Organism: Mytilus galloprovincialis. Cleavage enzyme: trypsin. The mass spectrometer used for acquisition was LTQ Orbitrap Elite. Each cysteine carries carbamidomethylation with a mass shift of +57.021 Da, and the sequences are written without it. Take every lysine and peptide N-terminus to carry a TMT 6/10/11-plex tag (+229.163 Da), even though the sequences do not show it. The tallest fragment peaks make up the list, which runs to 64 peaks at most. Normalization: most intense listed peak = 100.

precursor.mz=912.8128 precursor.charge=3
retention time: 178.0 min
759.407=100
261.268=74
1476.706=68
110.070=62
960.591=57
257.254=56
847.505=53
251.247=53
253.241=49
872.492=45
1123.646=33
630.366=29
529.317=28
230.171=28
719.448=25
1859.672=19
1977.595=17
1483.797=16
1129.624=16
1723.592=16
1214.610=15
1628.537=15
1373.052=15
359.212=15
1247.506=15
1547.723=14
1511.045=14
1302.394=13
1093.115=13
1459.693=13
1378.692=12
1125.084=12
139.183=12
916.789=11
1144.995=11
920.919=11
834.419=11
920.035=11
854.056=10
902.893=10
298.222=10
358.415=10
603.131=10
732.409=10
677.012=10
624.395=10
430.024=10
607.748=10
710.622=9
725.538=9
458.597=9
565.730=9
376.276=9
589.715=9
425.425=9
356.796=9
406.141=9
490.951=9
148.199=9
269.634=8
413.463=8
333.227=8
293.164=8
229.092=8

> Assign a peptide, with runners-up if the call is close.
EVATEINNNFDHYIQTLEK
Match probability: 99%

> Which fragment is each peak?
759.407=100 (b5)
261.268=74 (?)
1476.706=68 (b11)
110.070=62 (immonium H)
960.591=57 (y6)
257.254=56 (?)
847.505=53 (y5)
251.247=53 (?)
253.241=49 (?)
872.492=45 (b6)
1123.646=33 (y7)
630.366=29 (b4)
529.317=28 (b3)
230.171=28 (whole tag)
719.448=25 (y4)
1859.672=19 (?)
1977.595=17 (?)
1483.797=16 (?)
1129.624=16 (?)
1723.592=16 (?)
1214.610=15 (b9)
1628.537=15 (?)
1373.052=15 (?)
359.212=15 (b1)
1247.506=15 (?)
1547.723=14 (?)
1511.045=14 (?)
1302.394=13 (?)
1093.115=13 (?)
1459.693=13 (b11-NH3)
1378.692=12 (?)
1125.084=12 (?)
139.183=12 (?)
916.789=11 (?)
1144.995=11 (?)
920.919=11 (?)
834.419=11 (?)
920.035=11 (?)
854.056=10 (?)
902.893=10 (?)
298.222=10 (?)
358.415=10 (?)
603.131=10 (?)
732.409=10 (?)
677.012=10 (?)
624.395=10 (?)
430.024=10 (?)
607.748=10 (?)
710.622=9 (?)
725.538=9 (?)
458.597=9 (?)
565.730=9 (?)
376.276=9 (y1)
589.715=9 (?)
425.425=9 (?)
356.796=9 (?)
406.141=9 (?)
490.951=9 (?)
148.199=9 (?)
269.634=8 (?)
413.463=8 (?)
333.227=8 (?)
293.164=8 (?)
229.092=8 (int NN)

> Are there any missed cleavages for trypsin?
It has none.